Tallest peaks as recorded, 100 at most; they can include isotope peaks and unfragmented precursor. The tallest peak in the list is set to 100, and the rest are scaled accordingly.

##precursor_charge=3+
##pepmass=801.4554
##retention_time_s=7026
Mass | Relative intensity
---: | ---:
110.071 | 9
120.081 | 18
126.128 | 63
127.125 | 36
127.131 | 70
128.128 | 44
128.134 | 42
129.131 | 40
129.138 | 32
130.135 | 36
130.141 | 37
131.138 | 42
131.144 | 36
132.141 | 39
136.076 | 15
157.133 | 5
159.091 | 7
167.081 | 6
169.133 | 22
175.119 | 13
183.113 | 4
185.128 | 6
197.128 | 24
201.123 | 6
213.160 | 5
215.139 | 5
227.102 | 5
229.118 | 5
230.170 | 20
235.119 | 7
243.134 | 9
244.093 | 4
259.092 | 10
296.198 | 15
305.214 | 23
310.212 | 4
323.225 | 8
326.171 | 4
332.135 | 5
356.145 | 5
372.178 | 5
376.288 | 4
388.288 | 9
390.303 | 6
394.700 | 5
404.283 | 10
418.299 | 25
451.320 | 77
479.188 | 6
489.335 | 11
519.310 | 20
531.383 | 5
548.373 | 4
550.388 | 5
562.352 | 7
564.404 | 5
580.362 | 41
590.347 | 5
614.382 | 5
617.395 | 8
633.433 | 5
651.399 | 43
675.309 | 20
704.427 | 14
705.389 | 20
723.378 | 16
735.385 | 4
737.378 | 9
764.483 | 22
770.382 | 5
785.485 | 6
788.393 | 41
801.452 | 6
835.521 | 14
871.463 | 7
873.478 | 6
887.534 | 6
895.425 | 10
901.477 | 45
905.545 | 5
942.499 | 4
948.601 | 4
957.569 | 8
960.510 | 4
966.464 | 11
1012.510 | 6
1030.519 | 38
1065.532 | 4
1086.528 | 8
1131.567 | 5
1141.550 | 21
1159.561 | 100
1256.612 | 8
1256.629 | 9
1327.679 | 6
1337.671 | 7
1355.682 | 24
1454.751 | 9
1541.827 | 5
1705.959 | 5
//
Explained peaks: 451.320 (y1 +K(tmtpro)), 580.362 (y2 +E), 651.399 (y3 +A), 764.483 (y4 +L), 835.521 (y5 +A), 948.601 (y6 +L), 235.119 (b2 +HP), 479.188 (b4 +DE), 675.309 (b6 +PV), 788.393 (b7 +L), 394.700 (b7^2), 901.477 (b8 +L), 1030.519 (b9 +E), 1159.561 (b10 +E), 1256.612 (b11 +P), 1355.682 (b12 +V), 1454.751 (b13 +V), 562.352 (y2-18), 905.545 (y14-17^2), 332.135 (b3-18), 770.382 (b7-18), 1012.510 (b9-18), 1141.550 (b10-18), 1337.671 (b12-18), 873.478 (a8), 1131.567 (a10), 801.452 (p^3), 157.133 (int LA-28), 169.133 (int PV-28), 185.128 (int LA), 197.128 (int PV), 213.160 (int VL), 215.139 (int LE-28), 227.102 (int EP), 243.134 (int LE), 259.092 (int EE), 296.198 (int PVV), 310.212 (int PVL), 326.171 (int EPV), 356.145 (int EEP), 372.178 (int LEE), 110.071 (imm(H)), 305.214 (cleaved tag), 126.128 (reporter), 127.125 (reporter), 127.131 (reporter), 128.128 (reporter), 128.134 (reporter), 129.131 (reporter), 129.138 (reporter), 130.135 (reporter), 130.141 (reporter), 131.138 (reporter), 131.144 (reporter), 132.141 (reporter)
Candidates:
#1 HPDEPVLLEEPVVLALAEK(tmtpro) 99%
Formula: C104[13C]7H181N23[15N]2O33 | Observed mass: 2401.344 Da | Residues whose order the peaks leave open: H1-P2, D3-E4, P5-V6

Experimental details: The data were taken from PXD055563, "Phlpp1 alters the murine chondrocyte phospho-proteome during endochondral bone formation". The origin of the sample is Mus musculus. Experimental condition: material: chondrocytes; extract: total protein (unenriched); fraction: 05. For digestion, trypsin was used. Mass spectrometer used: Orbitrap Fusion Lumos.